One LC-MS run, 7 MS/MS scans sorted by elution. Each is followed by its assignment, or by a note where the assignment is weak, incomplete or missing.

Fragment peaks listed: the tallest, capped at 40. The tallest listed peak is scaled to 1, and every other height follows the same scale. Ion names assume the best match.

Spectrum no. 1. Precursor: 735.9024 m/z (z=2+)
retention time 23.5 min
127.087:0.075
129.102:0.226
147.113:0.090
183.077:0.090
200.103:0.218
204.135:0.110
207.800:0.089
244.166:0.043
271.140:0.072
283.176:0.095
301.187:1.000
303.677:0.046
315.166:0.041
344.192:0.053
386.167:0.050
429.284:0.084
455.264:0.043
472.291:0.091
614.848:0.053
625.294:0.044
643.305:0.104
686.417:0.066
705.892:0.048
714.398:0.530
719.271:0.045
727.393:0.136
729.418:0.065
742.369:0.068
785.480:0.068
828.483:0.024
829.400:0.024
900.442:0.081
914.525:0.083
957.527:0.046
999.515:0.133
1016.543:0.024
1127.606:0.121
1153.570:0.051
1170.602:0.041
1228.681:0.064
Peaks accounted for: 147.113 = y1 +K; 204.135 = y2 +G; 301.187 = y3 +P; 472.291 = y4 +K[+43.0058]; 729.418 = y7 +SAV; 828.483 = y8 +V; 957.527 = y9 +E; 200.103 = b2 +AQ; 271.140 = b3 +A; 386.167 = b4 +D; 643.305 = b6 +KE; 742.369 = b7 +V; 829.400 = b8 +S; 900.442 = b9 +A; 999.515 = b10 +V; 1170.602 = b11 +K[+43.0058]; 129.102 = y1-18; 283.176 = y3-18; 455.264 = y4-17; 183.077 = b2-17; 625.294 = b6-18; 1153.570 = b11-17; 727.393 = precursor-17^2; 315.166 = int. ADK
Suggested sequence: AQADKEVSAVK[+43.0058]PGK [highly likely]
Precursor error: +4.4 ppm

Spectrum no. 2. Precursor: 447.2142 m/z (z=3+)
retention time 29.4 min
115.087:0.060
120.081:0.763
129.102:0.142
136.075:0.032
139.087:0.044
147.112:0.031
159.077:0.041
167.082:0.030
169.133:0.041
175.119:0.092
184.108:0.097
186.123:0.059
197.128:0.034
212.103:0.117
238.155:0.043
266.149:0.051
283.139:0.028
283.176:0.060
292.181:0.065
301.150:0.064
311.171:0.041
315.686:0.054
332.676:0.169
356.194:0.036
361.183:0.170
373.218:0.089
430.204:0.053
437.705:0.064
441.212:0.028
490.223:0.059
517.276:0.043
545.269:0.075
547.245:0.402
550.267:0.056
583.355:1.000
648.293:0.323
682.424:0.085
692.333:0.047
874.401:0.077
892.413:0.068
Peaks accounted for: 175.119 = y1 +R; 361.183 = y2 +E[+57.0215]; 490.223 = y3 +E; 547.245 = y4 +G; 648.293 = y5 +T; 892.413 = y7 +PF; 545.269 = b5; 692.333 = b6 +F; 874.401 = y7-18; 437.705 = y7-18^2; 430.204 = b4-18; 517.276 = a5; 441.212 = precursor-18^3; 159.077 = int. TG; 186.123 = int. GK; 301.150 = int. GKD; 120.081 = F immonium
Suggested sequence: FGKDPFTGEE[+57.0215]R [highly likely]
Precursor error: +0.3 ppm

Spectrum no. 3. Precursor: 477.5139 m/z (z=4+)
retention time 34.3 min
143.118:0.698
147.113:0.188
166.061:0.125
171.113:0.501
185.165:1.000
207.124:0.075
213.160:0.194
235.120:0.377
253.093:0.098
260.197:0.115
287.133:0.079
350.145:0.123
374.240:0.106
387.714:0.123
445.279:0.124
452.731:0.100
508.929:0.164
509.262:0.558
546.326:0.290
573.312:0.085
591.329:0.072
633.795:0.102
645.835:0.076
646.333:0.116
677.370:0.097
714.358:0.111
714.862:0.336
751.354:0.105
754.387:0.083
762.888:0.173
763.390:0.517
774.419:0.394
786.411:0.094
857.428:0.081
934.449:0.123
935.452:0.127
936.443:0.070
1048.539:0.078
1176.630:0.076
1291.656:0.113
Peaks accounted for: 147.113 = y1 +K; 260.197 = y2 +L; 374.240 = y3 +N; 445.279 = y4 +A; 546.326 = y5 +T; 677.370 = y6 +M; 774.419 = y7 +P; 387.714 = y7^2; 934.449 = y8 +C[+57.0215]; 645.835 = y11^2 +D[+14.0157]KV; 714.358 = y12^2 +H; 762.888 = y13^2 +P; 508.929 = y13^3; 213.160 = b2 +LV; 185.165 = a2; 143.118 = int. VA-28; 171.113 = int. VA; 207.124 = int. PH-28; 235.120 = int. PH; 287.133 = int. TAN; 591.329 = int. PHD[+14.0157]KV; 751.354 = int. PHD[+14.0157]KVC[+57.0215]; 646.333 = y11^2+i; 935.452 = y8+i
Suggested sequence: LVAVPHD[+14.0157]KVC[+57.0215]PMTANLK [more likely than not]; LVAVPHDK[+14.0157]VC[+57.0215]PMTANLK [less likely]

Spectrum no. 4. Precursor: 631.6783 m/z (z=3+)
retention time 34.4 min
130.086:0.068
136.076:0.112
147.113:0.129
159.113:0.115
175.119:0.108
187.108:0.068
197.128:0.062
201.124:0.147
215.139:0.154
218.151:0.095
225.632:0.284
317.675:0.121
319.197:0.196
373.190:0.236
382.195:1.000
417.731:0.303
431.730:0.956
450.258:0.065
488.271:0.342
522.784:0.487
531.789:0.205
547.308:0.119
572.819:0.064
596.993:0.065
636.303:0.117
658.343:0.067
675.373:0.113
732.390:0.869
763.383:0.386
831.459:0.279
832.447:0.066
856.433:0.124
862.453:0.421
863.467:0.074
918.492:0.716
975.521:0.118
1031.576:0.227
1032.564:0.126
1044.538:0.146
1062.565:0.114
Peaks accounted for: 147.113 = y1 +K; 218.151 = y2 +A; 319.197 = y3 +T; 675.373 = y6 +QEV; 732.390 = y7 +G; 831.459 = y8 +V; 918.492 = y9 +S; 1031.576 = y10 +L; 450.258 = b3 +[+57.0215]-VRH; 225.632 = b3^2; 547.308 = b4 +P; 317.675 = b5^2 +S; 763.383 = b6 +E; 382.195 = b6^2; 862.453 = b7 +V; 431.730 = b7^2; 488.271 = b8^2 +L; 1062.565 = b9 +S; 531.789 = b9^2; 130.086 = y1-17; 201.124 = y2-17; 658.343 = y6-17; 373.190 = b6-18^2; 522.784 = b9-18^2; 159.113 = int. SV-28; 187.108 = int. SV
Suggested sequence: [+57.0215]-VRHPSEVLSVGQEVTAK [about even]; VRH[+57.0215]PSEVLSVGQEVTAK [less likely]

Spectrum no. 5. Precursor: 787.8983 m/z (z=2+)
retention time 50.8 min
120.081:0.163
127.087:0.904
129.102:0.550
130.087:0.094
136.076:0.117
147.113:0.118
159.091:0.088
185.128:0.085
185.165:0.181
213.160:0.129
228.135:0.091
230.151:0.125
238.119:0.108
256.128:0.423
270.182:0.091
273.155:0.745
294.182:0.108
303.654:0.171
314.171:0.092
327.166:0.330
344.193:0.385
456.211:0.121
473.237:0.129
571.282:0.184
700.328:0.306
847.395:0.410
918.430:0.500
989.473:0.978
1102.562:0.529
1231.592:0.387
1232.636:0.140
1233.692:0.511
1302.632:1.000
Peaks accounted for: 147.113 = y1 +K; 294.182 = y2 +F; 571.282 = y4 +NY; 700.328 = y5 +E; 847.395 = y6 +F; 918.430 = y7 +A; 989.473 = y8 +A; 1102.562 = y9 +I; 1231.592 = y10 +E; 1302.632 = y11 +A; 273.155 = b2 +TK[+43.0058]; 344.193 = b3 +A; 473.237 = b4 +E; 129.102 = y1-18; 130.087 = y1-17; 256.128 = b2-17; 327.166 = b3-17; 456.211 = b4-17; 185.128 = int. IA; 314.171 = int. AEI; 120.081 = F immonium; 136.076 = Y immonium
Suggested sequence: TK[+43.0058]AEIAAFENYFK [highly likely]
Precursor error: +2.8 ppm

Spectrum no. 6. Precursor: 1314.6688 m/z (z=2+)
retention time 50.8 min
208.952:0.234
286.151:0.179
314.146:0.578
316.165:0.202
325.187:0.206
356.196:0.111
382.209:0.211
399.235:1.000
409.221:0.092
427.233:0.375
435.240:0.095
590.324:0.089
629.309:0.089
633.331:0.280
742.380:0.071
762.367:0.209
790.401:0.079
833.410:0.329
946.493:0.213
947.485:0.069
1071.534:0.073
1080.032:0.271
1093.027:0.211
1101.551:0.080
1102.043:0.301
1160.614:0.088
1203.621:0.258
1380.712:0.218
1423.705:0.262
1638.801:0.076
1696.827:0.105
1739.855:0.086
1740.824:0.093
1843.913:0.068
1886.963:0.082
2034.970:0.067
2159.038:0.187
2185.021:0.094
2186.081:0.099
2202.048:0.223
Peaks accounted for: 633.331 = y5; 762.367 = y6 +E; 833.410 = y7 +A; 946.493 = y8 +I; 1203.621 = y11 +GTV; 1423.705 = y13 +GY; 1638.801 = y15 +NT; 1739.855 = y16 +T; 2202.048 = y20; 1101.551 = y20^2; 314.146 = b5; 427.233 = b6 +I; 742.380 = b9 +PAF; 2185.021 = y20-17; 1093.027 = y20-17^2; 409.221 = b6-18; 2034.970 = b22-18; 286.151 = a5; 399.235 = a6; 316.165 = int. PAF
Suggested sequence: AGGAGIPAFFTNTGYGTVIAEGK[+43.0058]ETR [less likely]

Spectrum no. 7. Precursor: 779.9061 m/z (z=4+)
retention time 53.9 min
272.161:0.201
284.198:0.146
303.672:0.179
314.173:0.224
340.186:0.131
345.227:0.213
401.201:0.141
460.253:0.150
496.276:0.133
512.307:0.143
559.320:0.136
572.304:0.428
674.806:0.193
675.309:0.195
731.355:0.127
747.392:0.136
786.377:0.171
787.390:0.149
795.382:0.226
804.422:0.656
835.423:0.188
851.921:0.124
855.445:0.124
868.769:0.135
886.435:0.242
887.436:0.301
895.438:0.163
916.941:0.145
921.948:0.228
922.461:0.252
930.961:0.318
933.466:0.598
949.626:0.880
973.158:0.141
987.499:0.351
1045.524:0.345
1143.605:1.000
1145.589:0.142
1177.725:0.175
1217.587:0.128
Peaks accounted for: 345.227 = y3 +AVR; 460.253 = y4 +D; 559.320 = y5 +V; 747.392 = y7 +ST; 804.422 = y8 +G; 933.466 = y9 +E; 1143.605 = y11 +PL; 572.304 = y11^2; 1045.524 = y21^2; 272.161 = b3 +TVA; 401.201 = b4 +E; 787.390 = y8-17; 496.276 = b5-18; 284.198 = int. LVA; 314.173 = int. AEL; 340.186 = int. PLE
Suggested sequence: TVAELVATQNPADVAALSALPLEGSTVDAVR, carrying a potassium ion in place of a proton (+37.956 Da) at an undetermined site [about even]

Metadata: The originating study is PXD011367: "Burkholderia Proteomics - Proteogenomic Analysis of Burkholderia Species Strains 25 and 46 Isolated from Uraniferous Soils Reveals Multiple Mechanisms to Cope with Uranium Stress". organism=Burkholderia sp. H5.7(2011). Conditions of this sample: strain: SRS-46; genome: SAMN08567954; material: cells; treatment: uranyl nitrate; dose: 1000 µM uranium; time: 1 day; medium: 4 M medium with 0.04% yeast extract. Proteolytic enzyme: trypsin. For these measurements the instrument was Q Exactive.